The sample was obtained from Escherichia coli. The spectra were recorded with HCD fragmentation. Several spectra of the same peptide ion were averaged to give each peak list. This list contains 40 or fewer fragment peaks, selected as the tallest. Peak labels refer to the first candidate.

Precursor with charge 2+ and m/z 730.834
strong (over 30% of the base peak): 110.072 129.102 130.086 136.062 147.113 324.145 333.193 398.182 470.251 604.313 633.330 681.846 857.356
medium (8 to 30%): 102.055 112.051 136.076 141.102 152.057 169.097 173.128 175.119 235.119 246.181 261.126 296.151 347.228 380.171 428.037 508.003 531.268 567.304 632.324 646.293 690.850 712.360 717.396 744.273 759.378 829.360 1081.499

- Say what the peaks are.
  147.11: y1 +K; 246.18: y2 +V; 347.23: y3 +T; 604.31: y5 +PC(+57.02); 717.40: y6 +I; 744.27: b5; 857.36: b6 +I; 129.10: y1-H2O; 130.09: y1-NH3; 531.27: b4-H3PO4; 646.29: b5-H3PO4; 759.38: b6-H3PO4; 829.36: a6; 681.85: prec-H3PO4++; 136.08: imm Y

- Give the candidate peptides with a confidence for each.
  YRQT(+79.97)DIPC(+57.02)TVK, near certain

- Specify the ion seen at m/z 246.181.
  Ion y2 is the peak at m/z 246.181: the last 2 residues (VK), charge 1+.

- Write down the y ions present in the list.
  y1, y2, y3, y5 and y6.

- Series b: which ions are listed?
  b5 and b6.